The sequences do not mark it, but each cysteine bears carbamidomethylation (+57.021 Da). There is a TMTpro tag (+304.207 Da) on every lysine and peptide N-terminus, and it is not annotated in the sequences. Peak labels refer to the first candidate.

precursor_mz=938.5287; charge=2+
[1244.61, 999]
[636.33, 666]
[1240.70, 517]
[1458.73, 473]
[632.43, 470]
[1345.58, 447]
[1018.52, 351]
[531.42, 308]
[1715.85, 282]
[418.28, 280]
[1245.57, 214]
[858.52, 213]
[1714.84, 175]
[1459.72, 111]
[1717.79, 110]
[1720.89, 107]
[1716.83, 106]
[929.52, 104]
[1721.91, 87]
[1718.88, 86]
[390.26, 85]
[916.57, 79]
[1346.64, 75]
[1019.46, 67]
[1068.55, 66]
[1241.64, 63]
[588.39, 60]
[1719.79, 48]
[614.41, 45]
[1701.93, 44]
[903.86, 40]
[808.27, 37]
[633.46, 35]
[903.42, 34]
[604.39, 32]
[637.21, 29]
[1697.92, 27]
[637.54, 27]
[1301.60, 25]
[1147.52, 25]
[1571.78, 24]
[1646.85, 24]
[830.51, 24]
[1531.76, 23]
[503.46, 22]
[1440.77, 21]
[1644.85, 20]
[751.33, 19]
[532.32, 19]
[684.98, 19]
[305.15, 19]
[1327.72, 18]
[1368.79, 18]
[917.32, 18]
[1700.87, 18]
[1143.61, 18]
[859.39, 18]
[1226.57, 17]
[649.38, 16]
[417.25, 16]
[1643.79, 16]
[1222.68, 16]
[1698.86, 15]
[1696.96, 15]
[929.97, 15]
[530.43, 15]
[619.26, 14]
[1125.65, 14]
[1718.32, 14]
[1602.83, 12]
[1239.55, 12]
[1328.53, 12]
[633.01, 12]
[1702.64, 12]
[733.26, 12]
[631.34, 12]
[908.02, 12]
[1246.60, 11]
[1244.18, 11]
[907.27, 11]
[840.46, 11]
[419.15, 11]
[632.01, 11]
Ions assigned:
y6	636.33
y8 +GD	808.27
y10 +PL	1018.52
y11 +E	1147.52
y12 +P	1244.61
y13 +T	1345.58
y14 +L	1458.73
b1 +L	418.28
b2 +L	531.42
b3 +T	632.43
b5 +PE	858.52
b7 +PL	1068.55
b8 +G	1125.65
b9 +D	1240.70
b11 +GA	1368.79
b12 +Y	1531.76
b13 +A	1602.83
b14 +V	1701.93
y9-H2O	903.42
y14-H2O	1440.77
b3-H2O	614.41
a1	390.26
a2	503.46
a3	604.39
a5	830.51
precursor-H2O(2+)	929.52
b1 M+1	419.15
b2 M+1	532.32
y6 M+1	637.21
b5 M+1	859.39
y10 M+1	1019.46
b9 M+1	1241.64
y12 M+1	1245.57
y13 M+1	1346.64
y14 M+1	1459.72
ID: LLTPEPLGDGAYAVR 99%
Mods: only the fixed ones; Calculated mass: 1875.0427 Da; Mass error: +0.1 ppm; Share of listed intensity explained: 77%; From protein: Desferrioxamine E biosynthesis protein DesD, Siderophore synthetase superfamily, group C, Siderophore synthetase component, ligase (KY5_2924, A0A291Q8I5); Position in protein: 35-49; Neutral mass: 1875.043 Da

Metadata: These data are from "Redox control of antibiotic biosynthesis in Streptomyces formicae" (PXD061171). Source species: Streptomyces formicae. Sample conditions: material: whole-cell biomass; medium: SFM agar; time: 5 days growth. The protease used was trypsin. Acquisition: CID on Orbitrap Eclipse. Expect fragment mass errors of up to 0.5 m/z.